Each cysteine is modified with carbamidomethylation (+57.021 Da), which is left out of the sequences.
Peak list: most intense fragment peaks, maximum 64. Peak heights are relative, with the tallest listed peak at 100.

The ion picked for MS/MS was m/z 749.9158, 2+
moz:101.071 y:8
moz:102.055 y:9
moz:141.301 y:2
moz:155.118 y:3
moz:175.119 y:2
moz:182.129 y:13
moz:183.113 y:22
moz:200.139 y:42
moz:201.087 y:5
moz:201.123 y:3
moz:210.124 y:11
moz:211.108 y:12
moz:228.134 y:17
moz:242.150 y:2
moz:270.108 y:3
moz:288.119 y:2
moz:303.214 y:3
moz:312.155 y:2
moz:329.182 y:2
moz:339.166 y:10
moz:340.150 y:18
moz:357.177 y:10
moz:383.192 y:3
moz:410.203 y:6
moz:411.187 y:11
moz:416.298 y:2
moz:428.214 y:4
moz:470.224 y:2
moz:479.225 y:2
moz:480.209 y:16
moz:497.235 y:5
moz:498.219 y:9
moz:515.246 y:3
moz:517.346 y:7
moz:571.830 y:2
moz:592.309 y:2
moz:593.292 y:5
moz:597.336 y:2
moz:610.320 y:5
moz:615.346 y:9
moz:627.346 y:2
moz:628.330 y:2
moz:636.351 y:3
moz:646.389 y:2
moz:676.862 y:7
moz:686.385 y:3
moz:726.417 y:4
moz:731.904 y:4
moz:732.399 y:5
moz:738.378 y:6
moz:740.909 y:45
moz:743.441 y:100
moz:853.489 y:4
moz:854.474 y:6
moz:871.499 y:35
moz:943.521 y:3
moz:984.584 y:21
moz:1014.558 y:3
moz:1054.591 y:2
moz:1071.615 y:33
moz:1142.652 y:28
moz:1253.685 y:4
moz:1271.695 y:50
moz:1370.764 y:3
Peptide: QVEASLQPETLRK (prob. 0.99)
PTMs: none
Theoretical neutral mass: 1497.8151 Da
Intensity explained: 88%
Backbone bonds with an ion: 12 of 12
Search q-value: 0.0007
Precursor neutral mass: 1497.817 Da
Identified fragments:
ion	m/z
a1	101.071
imm. E	102.055
internal-SL-H2O	183.113
a2	200.139
internal-EA	201.087
internal-SL	201.123
b2-H2O	210.124
b2-NH3	211.108
b2	228.134
internal-LQ	242.150
internal-EAS-H2O	270.108
internal-EAS	288.119
y2	303.214
a3	329.182
b3-H2O	339.166
b3-NH3	340.150
b3	357.177
b4-H2O	410.203
b4-NH3	411.187
y3	416.298
b4	428.214
b5-H2O	497.235
b5-NH3	498.219
b5	515.246
y4	517.346
y10++	571.830
internal-PETLR	597.336
b6-H2O	610.320
y11-H2O++	627.346
b6	628.330
y11++	636.351
y5	646.389
b12++	676.862
y6-NH3	726.417
b7-H2O	738.378
precursor-H2O++	740.909
y6	743.441
y7-H2O	853.489
y7-NH3	854.474
y7	871.499
y8	984.584
y9-NH3	1054.591
y9	1071.615
y10	1142.652
y11-H2O	1253.685
y11	1271.695
y12	1370.764

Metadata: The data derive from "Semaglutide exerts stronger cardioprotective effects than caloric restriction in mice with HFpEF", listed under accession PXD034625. Species: Mus musculus. Experimental condition: material: blood plasma. Digestion enzyme: trypsin. The data were collected using HCD fragmentation.